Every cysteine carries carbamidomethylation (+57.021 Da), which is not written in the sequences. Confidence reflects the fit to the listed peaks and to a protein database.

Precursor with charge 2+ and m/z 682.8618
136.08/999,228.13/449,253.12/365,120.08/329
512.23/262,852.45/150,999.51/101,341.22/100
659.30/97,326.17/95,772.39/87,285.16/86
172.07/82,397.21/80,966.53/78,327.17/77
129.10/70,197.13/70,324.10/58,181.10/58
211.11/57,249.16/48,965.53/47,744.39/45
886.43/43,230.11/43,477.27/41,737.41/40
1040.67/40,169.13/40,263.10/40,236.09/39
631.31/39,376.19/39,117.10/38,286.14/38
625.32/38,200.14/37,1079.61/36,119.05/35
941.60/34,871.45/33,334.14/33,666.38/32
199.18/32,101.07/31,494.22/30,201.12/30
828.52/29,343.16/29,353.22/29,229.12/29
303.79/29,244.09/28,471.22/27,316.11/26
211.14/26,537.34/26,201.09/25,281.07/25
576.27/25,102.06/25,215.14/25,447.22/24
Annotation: 136.08 is immonium Y, 228.13 is b2, 253.12 is y2, 120.08 is immonium F, 512.23 is int PVEAD, 852.45 is b8, 999.51 is b9, 341.22 is b3, 659.30 is int PVEADF, 326.17 is int PVE, 397.21 is int PVEA, 197.13 is int PV, 211.11 is b2-NH3, 737.41 is b7, 169.13 is int PV-CO, 263.10 is int DF, 376.19 is int DFL, 200.14 is a2, 334.14 is int ADF, 666.38 is b6, 101.07 is immonium Q, 201.12 is int VE-CO, 229.12 is int VE, 316.11 is int EAD, 211.14 is int IP, 537.34 is b5, 201.09 is int EA, 102.06 is immonium E, 447.22 is int ADFL
Peptide candidates: {"VQIPVEADFLYA": "99%"}
Elemental formula: C65H97N13O19
Calculated monoisotopic mass: 1363.7024 Da
Matched intensity: 70%
Neutral mass: 1363.709 Da
Residues the ladder does not order: V1-Q2, P4-V5, Y11-A12

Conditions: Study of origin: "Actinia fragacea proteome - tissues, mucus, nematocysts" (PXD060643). The material is from Actinia fragacea. Sample details: extract: SDT buffer protein extract, trypsin digest. Proteins were digested with trypsin. The instrument was Q Exactive HF, and the fragmentation method was HCD.